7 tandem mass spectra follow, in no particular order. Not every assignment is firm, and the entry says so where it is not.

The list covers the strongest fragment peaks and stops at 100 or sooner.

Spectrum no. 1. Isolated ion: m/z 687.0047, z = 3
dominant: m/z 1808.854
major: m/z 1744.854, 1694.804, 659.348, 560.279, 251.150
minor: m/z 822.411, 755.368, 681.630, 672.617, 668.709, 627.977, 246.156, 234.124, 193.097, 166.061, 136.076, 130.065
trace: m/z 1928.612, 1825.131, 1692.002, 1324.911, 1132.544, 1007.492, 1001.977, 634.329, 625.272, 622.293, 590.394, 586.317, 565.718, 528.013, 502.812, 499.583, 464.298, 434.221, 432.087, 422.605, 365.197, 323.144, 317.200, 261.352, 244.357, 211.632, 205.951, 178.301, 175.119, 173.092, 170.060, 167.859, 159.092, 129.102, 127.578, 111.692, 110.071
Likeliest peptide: IHNANPELTDGQIQAM[+15.9949]LR with a sodium ion in place of a proton (+21.982 Da); the site is not settled (very weak)
Identified fragments: y16 = 1808.85, y16-CH4SO = 1744.85, y15 = 1694.80, b2 = 251.15, y13++ = 755.37, y1 = 175.12, y5 = 634.33, int HNA = 323.14, imm(H) = 110.07, b3 = 365.20

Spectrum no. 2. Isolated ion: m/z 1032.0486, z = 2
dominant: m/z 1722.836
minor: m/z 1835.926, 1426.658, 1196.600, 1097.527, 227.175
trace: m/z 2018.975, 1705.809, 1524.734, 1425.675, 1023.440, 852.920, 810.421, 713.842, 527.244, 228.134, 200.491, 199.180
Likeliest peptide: ILPLTVC[+57.0215]KMHVLHC[+57.0215]QGR as its M+1 isotope (weak)
Identified fragments: y15 = 1835.93, b2 = 227.18, y11 = 1425.68, y12 = 1524.73, a2 = 199.18

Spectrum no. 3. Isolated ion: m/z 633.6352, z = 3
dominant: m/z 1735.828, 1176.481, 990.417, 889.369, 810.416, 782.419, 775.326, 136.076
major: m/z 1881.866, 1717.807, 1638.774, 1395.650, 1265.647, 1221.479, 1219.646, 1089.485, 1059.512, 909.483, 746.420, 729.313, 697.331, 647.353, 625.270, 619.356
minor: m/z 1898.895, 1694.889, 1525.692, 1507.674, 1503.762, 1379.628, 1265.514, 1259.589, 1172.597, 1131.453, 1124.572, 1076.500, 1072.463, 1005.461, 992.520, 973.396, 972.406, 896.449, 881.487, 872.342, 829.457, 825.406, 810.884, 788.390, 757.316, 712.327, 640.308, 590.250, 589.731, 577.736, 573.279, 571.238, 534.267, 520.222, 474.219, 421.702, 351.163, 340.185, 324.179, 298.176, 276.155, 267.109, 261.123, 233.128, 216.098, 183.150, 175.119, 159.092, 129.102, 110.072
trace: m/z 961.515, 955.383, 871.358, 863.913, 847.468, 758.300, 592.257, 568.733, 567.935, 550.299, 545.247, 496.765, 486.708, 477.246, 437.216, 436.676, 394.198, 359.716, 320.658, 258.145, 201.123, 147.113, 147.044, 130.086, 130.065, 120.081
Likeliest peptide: HE[-18.0106]M[+15.9949]PPHIYAISESAYR (very weak)
Identified fragments: imm(Y) = 136.08, y9 = 1059.51, precursor = 1898.90, imm(H) = 110.07, y8 = 896.45, y6 = 712.33, y13 = 1503.76, y7 = 825.41, y1 = 175.12, y10 = 1172.60

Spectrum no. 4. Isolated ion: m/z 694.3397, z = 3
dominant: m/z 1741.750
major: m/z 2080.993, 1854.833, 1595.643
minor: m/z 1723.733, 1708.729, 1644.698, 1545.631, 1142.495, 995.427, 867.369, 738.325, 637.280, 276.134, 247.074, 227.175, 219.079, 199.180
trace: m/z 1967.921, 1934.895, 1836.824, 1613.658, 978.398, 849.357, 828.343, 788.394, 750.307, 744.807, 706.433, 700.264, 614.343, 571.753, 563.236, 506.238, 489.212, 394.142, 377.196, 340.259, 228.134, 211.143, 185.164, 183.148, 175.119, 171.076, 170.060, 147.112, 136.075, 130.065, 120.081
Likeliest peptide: LILPVGPAGGNQMLEQYDK, carrying a calcium ion in place of two protons (+37.947 Da) at an undetermined site (weak)
Identified fragments: y16 = 1741.75, y17 = 1854.83, precursor = 2080.99, b2 = 227.18, a2 = 199.18, y14 = 1545.63, y16-H2O = 1723.73, y15 = 1644.70, y18 = 1967.92, b18 = 1934.90, y17-H2O = 1836.82, y1 = 147.11, b3 = 340.26, imm(Y) = 136.08, y13++ = 744.81, int LP = 211.14, int LP-CO = 183.15

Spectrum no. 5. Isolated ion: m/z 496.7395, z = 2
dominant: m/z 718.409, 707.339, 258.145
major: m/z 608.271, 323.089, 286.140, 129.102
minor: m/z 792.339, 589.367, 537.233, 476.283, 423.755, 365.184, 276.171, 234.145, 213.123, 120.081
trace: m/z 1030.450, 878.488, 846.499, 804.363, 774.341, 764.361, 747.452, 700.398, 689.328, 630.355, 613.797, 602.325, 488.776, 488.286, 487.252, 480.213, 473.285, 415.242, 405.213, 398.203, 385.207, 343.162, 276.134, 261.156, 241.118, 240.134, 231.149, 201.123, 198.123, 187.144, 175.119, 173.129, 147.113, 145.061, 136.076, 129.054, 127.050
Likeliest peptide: [+57.0215]-DIVAGDMSK (weak); or D[+57.0215]IVAGDMSK (very weak)
Same sequence; the site is what is uncertain.
Identified fragments for the leading candidate: y7 = 707.34, a2 = 258.15, y6 = 608.27, y1-H2O = 129.10, b2 = 286.14, y5 = 537.23, y3 = 365.18, y2 = 234.15, b3 = 385.21, y1 = 147.11, a1 = 145.06, int VAGD = 343.16, y7-H2O = 689.33, y4 = 480.21

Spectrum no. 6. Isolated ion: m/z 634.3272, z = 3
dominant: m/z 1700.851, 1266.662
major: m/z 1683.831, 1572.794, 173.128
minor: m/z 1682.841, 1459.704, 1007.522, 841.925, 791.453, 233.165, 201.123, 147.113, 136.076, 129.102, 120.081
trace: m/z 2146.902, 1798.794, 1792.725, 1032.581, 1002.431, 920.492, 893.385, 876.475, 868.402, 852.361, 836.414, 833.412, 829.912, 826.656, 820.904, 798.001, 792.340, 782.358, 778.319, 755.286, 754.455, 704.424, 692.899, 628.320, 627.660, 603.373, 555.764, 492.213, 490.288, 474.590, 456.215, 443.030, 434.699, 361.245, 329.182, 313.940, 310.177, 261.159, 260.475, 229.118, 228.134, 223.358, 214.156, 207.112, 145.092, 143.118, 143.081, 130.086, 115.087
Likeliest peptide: TVQLTSSELESTLETLK plus a sodium ion in place of a proton (+21.982 Da), site not determined (strong)
Species: Homo sapiens
Identified fragments: y15 = 1700.85, a2 = 173.13, y15-NH3 = 1683.83, y14 = 1572.79, b2 = 201.12, y7 = 791.45, y13 = 1459.70, y15-H2O++ = 841.93, y1 = 147.11, y15-H2O = 1682.84, y1-H2O = 129.10, y4 = 490.29, b8 = 868.40, y3 = 361.25, y8 = 920.49, y6 = 704.42, precursor-H2O+++ = 628.32, y5 = 603.37, y1-NH3 = 130.09, b3 = 329.18, int VQ = 228.13

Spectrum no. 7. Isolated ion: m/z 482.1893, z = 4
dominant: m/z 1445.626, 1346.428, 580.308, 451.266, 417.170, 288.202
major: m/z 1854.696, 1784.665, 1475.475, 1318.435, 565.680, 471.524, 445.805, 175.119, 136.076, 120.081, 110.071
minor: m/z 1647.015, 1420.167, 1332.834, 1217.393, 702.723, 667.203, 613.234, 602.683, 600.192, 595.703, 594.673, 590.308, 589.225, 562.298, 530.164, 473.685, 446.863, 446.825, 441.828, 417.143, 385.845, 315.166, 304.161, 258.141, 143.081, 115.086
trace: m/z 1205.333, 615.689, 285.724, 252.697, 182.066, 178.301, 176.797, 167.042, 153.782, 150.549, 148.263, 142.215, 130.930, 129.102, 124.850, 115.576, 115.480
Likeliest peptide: AADEEAFEDNSEEYIR, carrying a calcium ion in place of two protons (+37.947 Da) at an undetermined site (weak)
Identified fragments: y3 = 451.27, b12 = 1346.43, y4 = 580.31, y2 = 288.20, b13 = 1475.48, a12 = 1318.44, imm(Y) = 136.08, y1 = 175.12, y15 = 1854.70, imm(F) = 120.08, y4-H2O = 562.30, b11 = 1217.39, b2 = 143.08, a2 = 115.09

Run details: This one is from Homo sapiens. The sample was digested using trypsin. MS instrument: Orbitrap Fusion Lumos. Fragments with a clear isotope pattern were recalculated as singly charged ions.